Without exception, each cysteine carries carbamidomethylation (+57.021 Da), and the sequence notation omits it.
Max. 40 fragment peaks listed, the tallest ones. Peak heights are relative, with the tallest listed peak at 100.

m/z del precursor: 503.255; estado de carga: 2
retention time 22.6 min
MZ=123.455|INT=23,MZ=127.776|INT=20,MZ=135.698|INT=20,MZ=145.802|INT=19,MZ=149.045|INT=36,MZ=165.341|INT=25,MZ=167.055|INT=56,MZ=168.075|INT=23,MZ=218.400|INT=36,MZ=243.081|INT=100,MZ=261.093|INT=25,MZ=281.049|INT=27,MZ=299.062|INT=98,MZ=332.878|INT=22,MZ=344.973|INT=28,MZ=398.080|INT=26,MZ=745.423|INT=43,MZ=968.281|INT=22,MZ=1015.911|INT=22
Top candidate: MESIKQGVN
Certainty: 35%
Measured neutral mass: 1004.495 Da
Assignments: 243.081 is b2-H2O; 261.093 is b2; 745.423 is y7

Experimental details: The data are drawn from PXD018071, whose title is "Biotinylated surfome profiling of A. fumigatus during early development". Sample origin: Aspergillus fumigatus CEA10. Sample details: strain: CEA10; extract: SDS buffer extract. Protein digestion was performed with trypsin. Measured on Q Exactive HF.